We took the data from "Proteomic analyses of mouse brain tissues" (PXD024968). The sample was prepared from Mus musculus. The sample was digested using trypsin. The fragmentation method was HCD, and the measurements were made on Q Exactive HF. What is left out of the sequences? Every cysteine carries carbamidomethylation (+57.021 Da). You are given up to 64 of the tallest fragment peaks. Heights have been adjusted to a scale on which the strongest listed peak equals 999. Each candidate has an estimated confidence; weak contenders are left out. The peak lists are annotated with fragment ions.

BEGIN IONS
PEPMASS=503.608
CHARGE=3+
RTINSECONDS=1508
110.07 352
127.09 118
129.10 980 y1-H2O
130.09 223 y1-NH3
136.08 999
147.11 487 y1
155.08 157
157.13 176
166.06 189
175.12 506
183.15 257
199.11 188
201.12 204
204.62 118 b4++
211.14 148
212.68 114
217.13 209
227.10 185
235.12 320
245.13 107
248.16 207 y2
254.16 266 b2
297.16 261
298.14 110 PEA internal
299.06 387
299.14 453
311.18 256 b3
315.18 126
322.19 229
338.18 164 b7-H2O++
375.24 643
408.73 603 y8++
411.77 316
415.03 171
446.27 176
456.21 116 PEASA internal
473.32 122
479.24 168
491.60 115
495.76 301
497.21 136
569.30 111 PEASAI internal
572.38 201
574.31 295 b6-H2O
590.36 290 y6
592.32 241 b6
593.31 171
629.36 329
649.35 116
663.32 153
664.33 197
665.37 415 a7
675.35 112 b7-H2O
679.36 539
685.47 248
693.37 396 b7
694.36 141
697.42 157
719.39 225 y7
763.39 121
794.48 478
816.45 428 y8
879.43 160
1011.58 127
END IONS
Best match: RPGPPSTPEASAITK
Reliability: 0.99
Alternative assignments: none in contention
Molecular formula: C65H109N19O22 | Theoretical neutral mass: 1507.7995 Da | Matched intensity: 36% | Bond coverage: 9 of 14 | Species: Mus musculus | Order taken from the database: R1-P2, P5-S6, A10-I13